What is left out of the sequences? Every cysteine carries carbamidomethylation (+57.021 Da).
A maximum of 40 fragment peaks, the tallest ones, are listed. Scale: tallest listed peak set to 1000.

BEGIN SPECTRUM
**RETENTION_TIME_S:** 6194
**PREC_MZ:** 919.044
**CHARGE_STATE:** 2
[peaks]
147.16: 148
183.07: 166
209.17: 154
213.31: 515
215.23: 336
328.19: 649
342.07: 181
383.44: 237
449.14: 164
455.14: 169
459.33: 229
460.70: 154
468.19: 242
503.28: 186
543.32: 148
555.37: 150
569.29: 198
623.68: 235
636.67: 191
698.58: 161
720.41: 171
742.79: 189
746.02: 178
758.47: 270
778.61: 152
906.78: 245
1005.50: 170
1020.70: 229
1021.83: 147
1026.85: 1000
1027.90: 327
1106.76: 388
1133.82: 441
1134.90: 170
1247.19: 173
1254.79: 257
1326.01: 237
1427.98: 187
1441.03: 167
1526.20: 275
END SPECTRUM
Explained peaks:
| m/z | ion |
|---|---|
| 1026.85 | y9 |
| 1254.79 | y11 +DI |
| 1326.01 | y12 +A |
| 1526.20 | y14 +VT |
| 213.31 | b2 +VL |
| 698.58 | b7 |
| 383.44 | a4 |
| 1027.90 | y9 iso1 |
Proposed peptide: VLVVTADIPLVTAEQLR (prob. 90%)
Modifications: none | Elemental formula: C83H145N21O25 | Explained intensity: 30% | Bond coverage: 6 of 16 | Protein match: MobA-like NTP transferase domain-containing protein (DR_2329, Q9RS00) | Protein positions: 177-193 | Species: Deinococcus radiodurans | Order taken from the database: V1-L2, V4-T5, P9-R17

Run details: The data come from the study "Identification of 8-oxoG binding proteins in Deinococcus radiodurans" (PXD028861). The biological material was derived from Deinococcus radiodurans R1 = ATCC 13939 = DSM 20539. Sample conditions: strain: R1 (ATCC 13939); material: whole-cell lysate; genotype: wild type; treatment: 8-oxoG-modified RNA bait; medium: TGY; time: harvested at OD600 0.8; extract: RNA affinity pull-down eluate. Peptides were generated by digestion with trypsin. Dissociation method: HCD. Low-resolution MS/MS; allow 0.5 m/z on fragment masses.